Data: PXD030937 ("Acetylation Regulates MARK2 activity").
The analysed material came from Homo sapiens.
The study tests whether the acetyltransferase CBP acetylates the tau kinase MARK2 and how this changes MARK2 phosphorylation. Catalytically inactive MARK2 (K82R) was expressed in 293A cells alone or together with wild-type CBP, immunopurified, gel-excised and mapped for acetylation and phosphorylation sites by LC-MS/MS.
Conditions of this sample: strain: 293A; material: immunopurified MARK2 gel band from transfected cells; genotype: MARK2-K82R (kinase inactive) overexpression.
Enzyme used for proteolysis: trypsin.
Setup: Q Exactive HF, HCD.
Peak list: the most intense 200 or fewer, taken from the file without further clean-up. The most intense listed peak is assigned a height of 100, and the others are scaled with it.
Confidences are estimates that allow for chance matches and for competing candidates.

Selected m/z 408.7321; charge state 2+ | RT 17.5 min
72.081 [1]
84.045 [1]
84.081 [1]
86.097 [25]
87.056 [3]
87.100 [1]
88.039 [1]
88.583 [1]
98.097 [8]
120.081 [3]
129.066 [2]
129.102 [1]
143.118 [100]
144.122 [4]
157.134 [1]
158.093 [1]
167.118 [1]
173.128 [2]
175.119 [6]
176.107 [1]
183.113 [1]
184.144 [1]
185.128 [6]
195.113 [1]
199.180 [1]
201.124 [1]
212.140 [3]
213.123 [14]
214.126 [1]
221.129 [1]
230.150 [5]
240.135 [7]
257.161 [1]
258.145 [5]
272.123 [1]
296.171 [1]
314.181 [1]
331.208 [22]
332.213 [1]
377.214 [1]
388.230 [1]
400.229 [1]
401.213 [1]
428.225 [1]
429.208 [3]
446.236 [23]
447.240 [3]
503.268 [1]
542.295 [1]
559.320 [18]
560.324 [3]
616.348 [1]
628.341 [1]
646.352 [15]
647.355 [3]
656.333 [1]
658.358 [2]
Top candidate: SLGLVD[Carbamidomethyl]R
Assignment confidence: 0.25
Other possibilities: VASEALAR [0.15]; something else [0.60]
Ion assignments (top candidate): 86.097 (Imm-L/I) | 446.236 (y3) | 559.320 (y4) | 240.135 (b3-18) | 175.119 (y1) | 258.145 (b3) | 230.150 (a3) | 429.208 (y3-17) | 560.324 (y4+i) | 447.240 (y3+i) | 173.128 (a2) | 72.081 (Imm-V) | 542.295 (y4-17) | 158.093 (y1-17) | 428.225 (y3-18) | 183.113 (b2-18) | 87.100 (Imm-L/I+i) | 616.348 (y5) | 201.124 (b2)